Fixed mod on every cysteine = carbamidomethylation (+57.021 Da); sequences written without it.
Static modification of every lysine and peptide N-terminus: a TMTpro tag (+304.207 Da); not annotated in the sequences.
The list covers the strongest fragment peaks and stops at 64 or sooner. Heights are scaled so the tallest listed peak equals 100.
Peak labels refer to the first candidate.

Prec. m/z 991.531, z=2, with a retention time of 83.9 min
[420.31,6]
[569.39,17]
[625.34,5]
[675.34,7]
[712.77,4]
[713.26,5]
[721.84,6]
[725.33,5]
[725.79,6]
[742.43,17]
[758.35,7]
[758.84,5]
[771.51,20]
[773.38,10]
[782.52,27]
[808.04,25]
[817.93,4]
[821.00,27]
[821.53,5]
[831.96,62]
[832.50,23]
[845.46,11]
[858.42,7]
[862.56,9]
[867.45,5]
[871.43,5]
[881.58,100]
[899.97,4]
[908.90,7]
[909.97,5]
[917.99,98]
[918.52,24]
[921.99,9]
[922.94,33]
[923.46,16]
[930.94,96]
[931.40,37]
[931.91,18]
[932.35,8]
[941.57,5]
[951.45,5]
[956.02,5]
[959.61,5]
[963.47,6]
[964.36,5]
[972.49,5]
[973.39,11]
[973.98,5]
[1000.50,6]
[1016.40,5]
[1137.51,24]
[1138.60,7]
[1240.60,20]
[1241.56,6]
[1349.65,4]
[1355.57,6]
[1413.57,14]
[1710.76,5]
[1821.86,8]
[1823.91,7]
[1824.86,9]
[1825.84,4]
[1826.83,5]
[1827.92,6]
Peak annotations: 569.39: y5, 725.33: b4-NH3, 742.43: b4, 867.45: y8-NH3, 923.46: y9-H2O, 941.57: y9, 1240.60: y11, 1241.56: y11+i, 1355.57: y12, 1413.57: b10, 1710.76: b13
Candidates, best first:
1. GHQDWLGEADALIPR [low]

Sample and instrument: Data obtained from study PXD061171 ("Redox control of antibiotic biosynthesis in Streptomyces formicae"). Taxonomy: Streptomyces formicae. The sample: material: whole-cell biomass; medium: SFM agar; time: 5 days growth. enzyme=trypsin. The instrument in this experiment was Orbitrap Eclipse; ions were fragmented by CID. Fragments were measured at unit resolution, so match them within 0.5 m/z.